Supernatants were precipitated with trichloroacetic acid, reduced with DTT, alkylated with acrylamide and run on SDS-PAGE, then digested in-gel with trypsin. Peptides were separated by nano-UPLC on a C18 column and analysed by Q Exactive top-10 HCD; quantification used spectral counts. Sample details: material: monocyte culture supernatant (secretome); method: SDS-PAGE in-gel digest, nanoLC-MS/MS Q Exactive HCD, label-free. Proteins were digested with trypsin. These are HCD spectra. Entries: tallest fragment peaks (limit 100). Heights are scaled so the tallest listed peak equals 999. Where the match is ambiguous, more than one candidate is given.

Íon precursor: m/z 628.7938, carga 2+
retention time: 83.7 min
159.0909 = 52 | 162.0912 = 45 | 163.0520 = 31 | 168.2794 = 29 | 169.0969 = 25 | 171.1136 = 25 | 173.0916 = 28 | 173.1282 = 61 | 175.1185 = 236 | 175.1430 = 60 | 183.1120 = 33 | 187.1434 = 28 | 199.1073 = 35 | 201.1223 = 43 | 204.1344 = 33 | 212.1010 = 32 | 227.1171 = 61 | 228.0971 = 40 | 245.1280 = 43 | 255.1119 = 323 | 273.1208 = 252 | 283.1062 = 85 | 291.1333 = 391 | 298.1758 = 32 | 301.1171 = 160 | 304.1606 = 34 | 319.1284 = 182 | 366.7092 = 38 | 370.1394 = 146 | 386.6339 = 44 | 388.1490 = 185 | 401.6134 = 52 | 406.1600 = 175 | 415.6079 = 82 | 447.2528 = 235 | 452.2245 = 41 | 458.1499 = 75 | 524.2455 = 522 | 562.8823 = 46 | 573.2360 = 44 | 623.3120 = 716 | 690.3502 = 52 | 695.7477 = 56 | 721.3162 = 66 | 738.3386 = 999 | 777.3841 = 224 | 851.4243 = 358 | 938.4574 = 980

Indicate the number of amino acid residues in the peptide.
10 residues.

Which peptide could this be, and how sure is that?
(ac)-EFSIDVGYER 99%

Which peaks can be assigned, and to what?
173.13: int. SI-CO | 175.12: y1 | 183.11: int. SI-H2O | 201.12: int. SI | 291.13: a2 | 301.12: b2-H2O | 304.16: y2 | 319.13: b2 | 388.15: b3-H2O | 406.16: b3 | 524.25: y4 | 623.31: y5 | 721.32: y6-NH3 | 738.34: y6 | 851.42: y7 | 938.46: y8

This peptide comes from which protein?
Actin-related protein 3 (ACTR3, P61158), residues 266 to 275.